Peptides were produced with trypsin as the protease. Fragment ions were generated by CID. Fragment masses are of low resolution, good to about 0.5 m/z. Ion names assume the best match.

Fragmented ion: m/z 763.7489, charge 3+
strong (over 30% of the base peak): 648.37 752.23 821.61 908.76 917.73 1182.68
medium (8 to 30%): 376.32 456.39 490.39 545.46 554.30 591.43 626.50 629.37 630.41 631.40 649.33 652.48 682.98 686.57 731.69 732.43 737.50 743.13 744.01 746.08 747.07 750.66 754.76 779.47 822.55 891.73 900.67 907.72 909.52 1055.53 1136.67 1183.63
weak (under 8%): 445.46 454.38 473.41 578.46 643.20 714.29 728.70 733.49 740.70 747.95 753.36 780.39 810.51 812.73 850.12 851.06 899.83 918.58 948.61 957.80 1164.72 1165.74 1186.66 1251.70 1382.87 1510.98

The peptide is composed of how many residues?
19 residues long.

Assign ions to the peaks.
- 376.32: y1
- 454.38: y6^2+
- 456.39: b4
- 473.41: y2-NH3
- 490.39: y2
- 554.30: y8^2+
- 591.43: y3
- 626.50: b12-H2O^2+
- 630.41: y4-H2O
- 648.37: y4
- 649.33: y4 iso1
- 652.48: b6
- 682.98: b13-H2O^2+
- 779.47: y5
- 780.39: y5 iso1
- 810.51: y13-H2O^2+
- 821.61: b15^2+
- 850.12: b16^2+
- 891.73: b17-H2O^2+
- 900.67: b17^2+
- 908.76: y15-H2O^2+
- 917.73: y15^2+
- 948.61: b18-H2O^2+
- 957.80: b18^2+
- 1164.72: b11-H2O
- 1165.74: b11-NH3
- 1182.68: b11
- 1183.63: b11 iso1
- 1251.70: b12-H2O
- 1382.87: b13
- 1510.98: b14

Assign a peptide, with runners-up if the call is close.
1. LTLQPVDNSTISLQMGTNK[TMT6plex], probability 0.99

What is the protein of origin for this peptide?
Calponin-3 (CNN3, Q15417), residues 233 to 251.

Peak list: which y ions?
y1, y2, y3, y4, y5, y6, y8 and y15.